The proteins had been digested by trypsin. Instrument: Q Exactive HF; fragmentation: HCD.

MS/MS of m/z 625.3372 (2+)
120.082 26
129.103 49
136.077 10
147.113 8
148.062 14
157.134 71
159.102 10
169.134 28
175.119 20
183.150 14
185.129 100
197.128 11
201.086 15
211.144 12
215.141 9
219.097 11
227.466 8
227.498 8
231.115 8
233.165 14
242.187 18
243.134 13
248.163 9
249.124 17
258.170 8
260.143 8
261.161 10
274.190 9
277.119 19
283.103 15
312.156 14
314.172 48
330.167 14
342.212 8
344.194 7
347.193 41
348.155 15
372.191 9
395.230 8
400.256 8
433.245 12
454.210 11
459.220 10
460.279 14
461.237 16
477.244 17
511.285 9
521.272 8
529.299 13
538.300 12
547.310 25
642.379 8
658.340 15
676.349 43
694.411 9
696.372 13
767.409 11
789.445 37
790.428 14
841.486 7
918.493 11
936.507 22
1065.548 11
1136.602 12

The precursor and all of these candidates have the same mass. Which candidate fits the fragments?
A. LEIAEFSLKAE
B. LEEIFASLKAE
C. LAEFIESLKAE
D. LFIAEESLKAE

LAEFIESLKAE, option C. b and y ions matched in the spectrum: 7 for A, 7 for B, 13 for C and 8 for D.

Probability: 0.99
Explained peaks: b2 = 185.129, a2 = 157.134, b3 = 314.172, y6 = 676.349, y3 = 347.193, y7 = 789.445, imm F = 120.082, y5 = 547.310, y8 = 936.507, int EF = 277.119, int LK = 242.187, int EF-CO = 249.124, b4 = 461.237, y2-H2O = 201.086, int AEF = 348.155, y6-H2O = 658.340, y3-NH3 = 330.167, int FI-CO = 233.165, y4 = 460.279, y1 = 148.062, y5-H2O = 529.299, int IE = 243.134, a4 = 433.245, y10 = 1136.602, y2 = 219.097, y9 = 1065.548, y8-H2O = 918.493, int FI = 261.161, int IE-CO = 215.141, int SLKA = 400.256